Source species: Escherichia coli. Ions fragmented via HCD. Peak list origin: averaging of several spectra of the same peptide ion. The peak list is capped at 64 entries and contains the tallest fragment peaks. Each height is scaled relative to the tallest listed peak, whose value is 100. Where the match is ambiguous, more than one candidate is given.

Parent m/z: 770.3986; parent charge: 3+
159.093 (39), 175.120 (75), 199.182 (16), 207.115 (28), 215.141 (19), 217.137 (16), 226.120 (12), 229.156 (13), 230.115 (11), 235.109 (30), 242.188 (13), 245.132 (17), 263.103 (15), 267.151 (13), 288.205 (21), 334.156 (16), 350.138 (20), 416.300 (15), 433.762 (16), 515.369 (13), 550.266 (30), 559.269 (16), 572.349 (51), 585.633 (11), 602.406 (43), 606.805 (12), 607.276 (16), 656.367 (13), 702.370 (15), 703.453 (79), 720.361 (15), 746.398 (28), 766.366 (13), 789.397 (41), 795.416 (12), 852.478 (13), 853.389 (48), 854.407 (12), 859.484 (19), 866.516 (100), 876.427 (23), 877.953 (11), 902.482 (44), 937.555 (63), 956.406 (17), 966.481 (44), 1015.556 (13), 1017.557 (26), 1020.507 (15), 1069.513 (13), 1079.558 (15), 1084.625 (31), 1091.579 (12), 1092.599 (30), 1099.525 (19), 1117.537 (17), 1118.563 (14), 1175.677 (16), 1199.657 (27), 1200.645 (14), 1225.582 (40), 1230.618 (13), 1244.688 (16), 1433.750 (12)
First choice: (carb)-LLKEEGYSFDFAYTSVLKR
Match probability: 98%
Formula: C107H161N25O32; Intensity explained: 39%; Protein: 2,3-bisphosphoglycerate-dependent phosphoglycerate mutase (gpmA, P62707); Protein positions: 44-62; Residues whose order the peaks leave open: L1-L2, K3-E5, G6-Y7, S8-F9, L17-K18
Fragment matches:
159.093 39 ?
175.120 75 y1+
199.182 16 ?
207.115 28 ?
215.141 19 ?
217.137 16 ?
226.120 12 ?
229.156 13 ?
230.115 11 ?
235.109 30 ?
242.188 13 a2+
245.132 17 ?
263.103 15 ?
267.151 13 ?
288.205 21 ?
334.156 16 ?
350.138 20 int(EGY)
416.300 15 y3+
433.762 16 y7++
515.369 13 y4+
550.266 30 ?
559.269 16 ?
572.349 51 ?
585.633 11 ?
602.406 43 y5+
606.805 12 ?
607.276 16 ?
656.367 13 b5+
702.370 15 ?
703.453 79 y6+
720.361 15 ?
746.398 28 ?
766.366 13 ?
789.397 41 ?
795.416 12 ?
852.478 13 ?
853.389 48 ?
854.407 12 b14++
859.484 19 ?
866.516 100 y7+
876.427 23 ?
877.953 11 ?
902.482 44 ?
937.555 63 y8+
956.406 17 ?
966.481 44 ?
1015.556 13 ?
1017.557 26 ?
1020.507 15 y17++
1069.513 13 ?
1079.558 15 ?
1084.625 31 y9+
1091.579 12 ?
1092.599 30 ?
1099.525 19 ?
1117.537 17 ?
1118.563 14 ?
1175.677 16 ?
1199.657 27 y10+
1200.645 14 y10+ isotope
1225.582 40 b10+
1230.618 13 ?
1244.688 16 ?
1433.750 12 y12+